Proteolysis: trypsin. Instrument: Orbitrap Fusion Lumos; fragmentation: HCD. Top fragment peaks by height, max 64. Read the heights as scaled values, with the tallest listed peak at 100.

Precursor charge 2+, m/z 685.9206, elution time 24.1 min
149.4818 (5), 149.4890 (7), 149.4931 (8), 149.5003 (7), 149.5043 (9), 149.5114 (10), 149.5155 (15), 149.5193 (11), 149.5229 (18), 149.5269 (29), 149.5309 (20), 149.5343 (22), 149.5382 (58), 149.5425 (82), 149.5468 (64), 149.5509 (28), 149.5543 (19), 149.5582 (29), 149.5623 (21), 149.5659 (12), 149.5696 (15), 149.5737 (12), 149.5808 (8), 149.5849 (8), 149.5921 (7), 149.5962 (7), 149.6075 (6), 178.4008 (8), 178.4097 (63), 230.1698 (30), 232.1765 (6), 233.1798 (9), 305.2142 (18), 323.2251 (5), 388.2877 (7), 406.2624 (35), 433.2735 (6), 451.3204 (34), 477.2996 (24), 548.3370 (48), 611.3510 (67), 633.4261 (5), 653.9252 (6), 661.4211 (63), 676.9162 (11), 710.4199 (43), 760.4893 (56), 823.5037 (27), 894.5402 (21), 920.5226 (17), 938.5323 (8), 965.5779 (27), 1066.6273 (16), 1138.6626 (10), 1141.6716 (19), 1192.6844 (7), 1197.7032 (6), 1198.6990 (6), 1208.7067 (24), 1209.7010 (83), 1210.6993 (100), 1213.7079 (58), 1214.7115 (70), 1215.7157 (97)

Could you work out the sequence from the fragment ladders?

Neutral precursor mass: 1369.827 Da, from m/z 685.9206 at charge 2+.

y series, C-terminal residue first, counted from water plus a proton (19.018):
y1 451.3204: +432.3026 = K(+304.21)
y2 611.3510: +160.0306 = C(+57.02)
y3 710.4199: +99.0689 = V
y4 823.5037: +113.0838 = L/I
y5 894.5402: +71.0365 = A
y6 965.5779: +71.0377 = A
The gap from the last y ion to the whole peptide (MH+) is 405.26, which corresponds to T with the terminal +304.21

b ladder as read from the N-terminus, with a proton (1.007) as the base:
b1 406.2624: +405.2551 = T with the terminal +304.21
b2 477.2996: +71.0372 = A
b3 548.3370: +71.0374 = A
b4 661.4211: +113.0841 = L/I
b5 760.4893: +99.0682 = V
b6 920.5226: +160.0333 = C(+57.02)
What remains between the final b ion and the whole peptide (MH+, less water)? 432.30 = K(+304.21)

Record: peptide (+304.21)-TAALVC(+57.02)K(+304.21), matched; mass 1369.825 Da, calculated. Caveat: nothing in these steps tells L from I.

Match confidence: 0.99
Ion assignments: y2+ 611.35, b4+ 661.42, b5+ 760.49, b3+ 548.34, y3+ 710.42, b1+ 406.26, y1+ 451.32, y6+ 965.58, y4+ 823.50, b2+ 477.30, y5+ 894.54, tag ion 305.21, b6+ 920.52, precursor-H2O++ 676.92, a4+ 633.43